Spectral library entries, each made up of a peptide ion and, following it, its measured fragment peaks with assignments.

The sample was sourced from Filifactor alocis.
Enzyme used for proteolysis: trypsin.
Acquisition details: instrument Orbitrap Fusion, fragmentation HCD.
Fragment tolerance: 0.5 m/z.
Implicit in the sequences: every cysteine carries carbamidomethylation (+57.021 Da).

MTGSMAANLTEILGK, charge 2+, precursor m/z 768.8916
159.97 25
173.13 13
204.16 34 y2
205.05 27
215.10 8
219.05 8
232.99 32 b2
246.12 11
258.05 9
272.10 14 b3-H2O
317.22 30 y3
318.16 8
349.02 9 a4
359.05 24 b4-H2O
377.11 20 b4
406.88 10
414.20 10
430.19 22 y4
432.09 16
448.09 10
472.25 13
490.10 8 b5-H2O
536.48 8
554.15 11
559.39 9 y5
561.22 14 b6-H2O
570.14 8
580.24 14
587.47 11
598.89 54
599.69 13
611.86 12
626.75 9
632.28 11
653.28 9
660.26 38 y6
661.24 8 y6 iso1
696.39 8
710.56 9
723.25 8
734.38 8
759.83 10 parent-H2O^2+
773.39 18 y7
774.54 10 y7 iso1
778.41 10
800.05 12
800.79 11
835.66 34
848.70 8
853.46 8
854.54 8
887.46 42 y8
888.40 23 y8 iso1
890.66 8
920.38 9
958.43 64 y9
959.43 36 y9 iso1
1029.45 100 y10
1030.44 30 y10 iso1
1160.48 23 y11
1161.40 15 y11 iso1
1247.52 12 y12
1304.64 39 y13
1305.63 20 y13 iso1
Probability: 99%

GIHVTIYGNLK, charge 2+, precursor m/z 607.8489
143.08 14 a2
147.04 15 y1
175.00 4
183.10 4
209.13 23
210.25 3
221.07 5
237.18 23
238.11 4
260.12 6 y2
265.08 5
273.05 4
273.91 3
290.11 29 b3-H2O
308.06 70 b3
309.21 12
340.20 3
357.25 5
374.23 5 y3
379.26 17 a4
403.36 3
407.20 17 b4
408.27 3 b4 iso1
431.38 13 y4
432.20 3 y4 iso1
449.81 5
451.27 3
488.61 4
508.32 8 b5
513.64 10
522.66 58 y9^2+
523.30 33
529.50 14
530.37 3
546.27 5
547.15 5
568.40 3
577.15 5 y5-NH3
590.45 19
594.32 19 y5
595.22 6 y5 iso1
598.95 8 parent-H2O^2+
603.45 8
604.33 3
614.41 3
621.42 8 b6
627.35 3
644.84 5
662.23 5
673.28 5
690.01 3
707.30 12 y6
764.32 3
785.50 3
791.40 3 y7-NH3
808.34 100 y7
809.43 37 y7 iso1
898.36 3
907.43 56 y8
908.46 25 y8 iso1
955.38 8 b9
956.38 3 b9 iso1
1044.48 4 y9
1059.33 4
Probability: 99%

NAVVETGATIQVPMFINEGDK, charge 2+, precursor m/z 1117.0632
168.99 9 b2-NH3
185.99 19 b2
285.03 65 b3
344.04 8
384.19 8 b4
385.14 7
398.16 7
415.15 11
427.56 11
461.09 8
533.18 10
555.33 8
562.23 23 y5
572.07 10
579.43 7
597.15 8 b6-NH3
650.98 9
675.31 10 y6
697.01 9
725.23 15 b8-NH3
732.25 14
751.46 8
758.89 7
800.52 11
822.38 9 y7
823.99 7
825.14 9
826.05 11
840.91 12
849.36 9
866.78 9
880.27 7
882.03 12
903.82 8
912.55 13
920.14 12
923.52 7
925.19 13
939.61 8
965.17 9
969.19 14
1050.45 100 y9
1051.42 59 y9 iso1
1052.47 16
1067.01 7
1067.91 14
1068.69 11
1083.98 10
1085.27 14
1091.11 7
1107.92 13 parent-H2O^2+
1149.47 23 y10
1150.45 10 y10 iso1
1151.57 15
1206.45 8
1260.51 15 y11-NH3
1277.55 17 y11
1278.56 14 y11 iso1
1354.47 18
1491.67 15 y13
1492.61 13 y13 iso1
1620.71 7
1720.64 11 y16
1722.72 9
Probability: 99%

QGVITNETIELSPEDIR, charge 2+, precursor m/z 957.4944
168.04 10 b2-H2O
175.10 22 y1
185.99 20 b2
215.15 9
240.12 9
257.04 12 a3
267.10 12 b3-H2O
268.01 15 b3-NH3
271.05 9 y2-NH3
285.15 100 b3
286.16 8
288.16 77 y2
289.00 18
345.13 11
353.03 18
370.15 10 a4
381.04 13 b4-NH3
398.13 21 b4
429.16 9
464.22 16
481.24 8 b5-H2O
482.22 12 b5-NH3
499.29 8 b5
595.24 9 b6-H2O
613.49 9
629.25 61 y5
630.22 25 y5 iso1
716.25 95 y6
717.18 24 y6 iso1
718.07 14
725.32 27 b7-NH3
726.47 11 b7-NH3 iso1
808.22 13
809.39 8
825.32 11 b8-H2O
826.34 10
829.35 58 y7
830.41 19 y7 iso1
920.85 8
931.56 10
939.60 26
940.52 27
948.62 86 parent-H2O^2+
949.31 31 parent-NH3^2+
960.38 8
1068.23 12
1071.51 43 y9
1072.48 28 y9 iso1
1073.46 9
1172.52 72 y10
1173.52 38 y10 iso1
1174.51 8
1267.75 10
1301.63 19 y11
1302.52 24
1398.41 12
1415.54 45 y12
1416.50 41 y12 iso1
1516.55 56 y13
1517.71 63 y13 iso1
1518.70 25
1629.68 18 y14
1630.66 23
1631.71 13
Probability: 99%

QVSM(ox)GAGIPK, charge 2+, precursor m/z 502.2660
147.01 12 y1
173.01 21
183.07 26
187.11 7
193.09 10
200.08 39 a2
210.13 7 b2-H2O
226.14 18 y2-H2O
227.08 6
228.11 10 b2
235.01 7
241.12 7
244.09 100 y2
245.04 12
298.06 9 b3-NH3
299.06 6
313.16 8
341.27 6
353.99 6
392.65 9
403.21 10
408.50 6
414.30 8 y4
418.37 6
421.43 7
427.20 6
438.29 6 y9^2+
441.01 7
444.49 7
445.23 7 b4-NH3
450.89 7
453.34 14
456.99 6
458.06 14
460.15 9
461.41 18
462.13 11 b4
469.33 7
474.76 7
477.07 12
482.27 8
484.91 10
487.32 14
493.19 40 parent-H2O^2+
524.27 7 y6-H2O
533.26 6
535.73 7
536.67 6
542.19 33 y6
546.25 11
566.08 6
595.20 16
629.20 10 b7-H2O
674.26 6
712.37 10
714.39 13
742.33 17 b8-H2O
743.48 9 b8-H2O iso1
760.28 7 b8
776.33 27 y8
777.32 12 y8 iso1
790.35 6
802.38 13
803.45 8
Probability: 99%